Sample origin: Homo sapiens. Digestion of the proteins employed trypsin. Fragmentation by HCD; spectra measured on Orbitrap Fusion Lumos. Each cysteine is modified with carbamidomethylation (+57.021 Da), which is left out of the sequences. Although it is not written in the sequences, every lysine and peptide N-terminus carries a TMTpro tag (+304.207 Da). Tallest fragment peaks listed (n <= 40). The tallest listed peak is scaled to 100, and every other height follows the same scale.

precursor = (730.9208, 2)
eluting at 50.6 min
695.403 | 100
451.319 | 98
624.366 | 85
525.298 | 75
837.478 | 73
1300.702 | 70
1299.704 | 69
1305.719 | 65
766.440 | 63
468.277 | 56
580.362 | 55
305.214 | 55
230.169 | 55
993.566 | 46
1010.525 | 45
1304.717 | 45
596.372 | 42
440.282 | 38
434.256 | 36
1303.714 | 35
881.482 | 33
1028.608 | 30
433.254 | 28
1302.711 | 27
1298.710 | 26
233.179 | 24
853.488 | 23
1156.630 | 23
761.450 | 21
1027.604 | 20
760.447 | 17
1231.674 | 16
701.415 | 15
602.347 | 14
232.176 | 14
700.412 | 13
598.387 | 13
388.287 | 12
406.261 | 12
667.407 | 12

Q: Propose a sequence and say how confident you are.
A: YGVAWEK, 99%

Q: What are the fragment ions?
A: 305.214 [cleaved tag] | 440.282 [a1] | 451.319 [y1] | 468.277 [b1] | 525.298 [b2] | 580.362 [y2] | 596.372 [a3] | 624.366 [b3] | 667.407 [a4] | 695.403 [b4] | 766.440 [y3] | 837.478 [y4] | 853.488 [a5] | 881.482 [b5] | 993.566 [y6] | 1010.525 [b6]